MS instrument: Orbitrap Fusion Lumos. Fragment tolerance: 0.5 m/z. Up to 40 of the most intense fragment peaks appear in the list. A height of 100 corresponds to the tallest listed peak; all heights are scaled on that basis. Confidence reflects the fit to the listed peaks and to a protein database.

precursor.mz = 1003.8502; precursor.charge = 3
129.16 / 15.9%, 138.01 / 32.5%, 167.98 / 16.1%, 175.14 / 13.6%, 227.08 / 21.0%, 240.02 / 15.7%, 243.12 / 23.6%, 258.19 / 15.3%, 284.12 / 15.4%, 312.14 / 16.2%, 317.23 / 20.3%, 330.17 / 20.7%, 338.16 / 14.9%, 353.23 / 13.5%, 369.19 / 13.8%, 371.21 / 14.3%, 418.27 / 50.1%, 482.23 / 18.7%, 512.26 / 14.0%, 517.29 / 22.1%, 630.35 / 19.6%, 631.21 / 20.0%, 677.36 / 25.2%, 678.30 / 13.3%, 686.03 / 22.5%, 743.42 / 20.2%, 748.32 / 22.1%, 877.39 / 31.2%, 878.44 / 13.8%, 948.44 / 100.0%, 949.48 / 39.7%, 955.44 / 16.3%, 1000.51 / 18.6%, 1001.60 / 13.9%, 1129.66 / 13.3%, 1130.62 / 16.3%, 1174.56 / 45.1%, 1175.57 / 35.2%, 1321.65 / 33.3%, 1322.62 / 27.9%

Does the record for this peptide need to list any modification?
Yes - ammonia loss on the N-terminus.

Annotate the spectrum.
y3: 317.23
y4: 418.27
y5: 517.29
y6: 630.35
y7: 743.42
y9: 1000.51
y10: 1129.66
b3: 330.17
b6: 677.36
b7: 748.32
b8: 877.39
b9: 948.44
b11: 1174.56
b12: 1321.65
y1-H2O: 129.16
y2-NH3: 243.12
b3-H2O: 312.14
a5: 512.26
b6 M+1: 678.30
b8 M+1: 878.44
b9 M+1: 949.48
y9 M+1: 1001.60
b11 M+1: 1175.57
b12 M+1: 1322.62

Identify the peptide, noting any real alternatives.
{"[-17.0265]-QFAPIHAEAPEFIEMSVEQEILVTGIK": "99%"}

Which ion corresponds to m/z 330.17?
That peak, m/z 330.17, is b3: the first 3 residues (QFA), charge 1+.

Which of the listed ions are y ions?
y3, y4, y5, y6, y7, y9 and y10.

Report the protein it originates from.
ATP synthase F(1) complex catalytic subunit beta, mitochondrial (Atp5f1b, P56480), residues 162 to 188.

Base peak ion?
The identity of the m/z 948.44 peak is b9: the first 9 residues (QFAPIHAEA), charge 1+.